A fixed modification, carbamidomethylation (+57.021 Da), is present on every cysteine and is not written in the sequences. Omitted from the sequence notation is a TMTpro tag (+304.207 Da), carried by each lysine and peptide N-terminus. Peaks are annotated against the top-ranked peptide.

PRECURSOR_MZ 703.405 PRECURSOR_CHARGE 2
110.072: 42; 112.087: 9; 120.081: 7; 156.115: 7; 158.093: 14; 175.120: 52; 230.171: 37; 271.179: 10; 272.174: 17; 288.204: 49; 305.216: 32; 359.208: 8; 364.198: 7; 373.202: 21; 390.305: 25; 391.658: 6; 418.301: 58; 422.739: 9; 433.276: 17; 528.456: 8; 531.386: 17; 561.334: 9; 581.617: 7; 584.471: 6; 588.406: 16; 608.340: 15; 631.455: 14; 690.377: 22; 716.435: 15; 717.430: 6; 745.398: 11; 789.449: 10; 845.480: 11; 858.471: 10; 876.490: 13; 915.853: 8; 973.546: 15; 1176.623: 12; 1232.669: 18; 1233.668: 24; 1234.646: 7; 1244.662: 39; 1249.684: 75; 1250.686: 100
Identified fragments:
  112.087 Imm-R-NH3
  158.093 y1-NH3
  175.120 y1
  271.179 y2-NH3
  288.204 y2
  305.216 whole tag
  433.276 b1
  561.334 b2
  690.377 b3
  716.435 y6
  789.449 b4
  845.480 y7
  858.471 b5-H2O
  876.490 b5
  973.546 y8
Ranking:
  QQEVSLELR	99%
Calculated monoisotopic mass: 1404.7897 Da
Bonds covered: 7 of 8
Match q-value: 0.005
From protein: Hyaluronan and proteoglycan link protein 3 (Hapln3, Q80WM5)
Residues: 126-134
Taxon: Mus musculus
Neutral mass: 1404.795 Da

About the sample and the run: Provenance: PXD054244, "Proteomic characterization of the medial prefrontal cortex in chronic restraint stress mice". Sample origin: Mus musculus. Experimental condition: material: medial prefrontal cortex. Digestion: trypsin. Measured on Orbitrap Fusion Lumos.